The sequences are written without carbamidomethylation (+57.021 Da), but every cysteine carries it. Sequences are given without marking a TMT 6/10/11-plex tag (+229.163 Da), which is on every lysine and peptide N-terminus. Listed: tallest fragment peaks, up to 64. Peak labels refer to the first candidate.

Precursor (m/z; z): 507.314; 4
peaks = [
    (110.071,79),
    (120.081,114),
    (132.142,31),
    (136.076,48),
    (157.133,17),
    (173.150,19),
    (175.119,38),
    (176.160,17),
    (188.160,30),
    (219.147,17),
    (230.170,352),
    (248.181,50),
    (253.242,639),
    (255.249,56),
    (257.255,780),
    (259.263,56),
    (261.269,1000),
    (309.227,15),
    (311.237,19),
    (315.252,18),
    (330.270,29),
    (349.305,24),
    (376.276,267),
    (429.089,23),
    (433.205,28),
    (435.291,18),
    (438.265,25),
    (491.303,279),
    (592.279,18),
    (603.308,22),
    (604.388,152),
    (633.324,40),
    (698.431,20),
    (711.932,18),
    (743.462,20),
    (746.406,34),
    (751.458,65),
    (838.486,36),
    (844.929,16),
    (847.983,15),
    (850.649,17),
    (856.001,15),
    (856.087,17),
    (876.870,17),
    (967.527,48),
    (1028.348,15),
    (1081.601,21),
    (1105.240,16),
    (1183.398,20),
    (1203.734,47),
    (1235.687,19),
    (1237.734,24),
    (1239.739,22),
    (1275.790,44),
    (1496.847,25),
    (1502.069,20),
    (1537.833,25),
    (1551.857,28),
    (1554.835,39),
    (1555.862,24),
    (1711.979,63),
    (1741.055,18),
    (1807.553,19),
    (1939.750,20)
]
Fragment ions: 376.276 y1 | 491.303 y2 | 604.388 y3 | 751.458 y4 | 838.486 y5 | 967.527 y6 | 1275.790 b5 | 711.932 b6^2+ | 120.081 immonium F | 230.170 whole tag
Candidate: KKDESFLDK [0.99]
Molecular formula: C81[13C]16H160N16[15N]4O25; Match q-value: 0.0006; From protein: Parvin (MGAL_10B016136, A0A8B6E2B2); Location: 15-23; Species: Mytilus galloprovincialis; Observed mass: 2025.227 Da

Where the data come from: In terms of species, the sample is from Mytilus galloprovincialis. Recorded for this sample: run type: fraction series; material: gills; mixed conditions: control, solvent control (acetone) and TDCPP 10 µg/L at 7 and 28 days; extract: high pH reversed-phase peptide fraction; fraction: fraction 6. The digesting enzyme was trypsin. Instrument | LTQ Orbitrap Elite.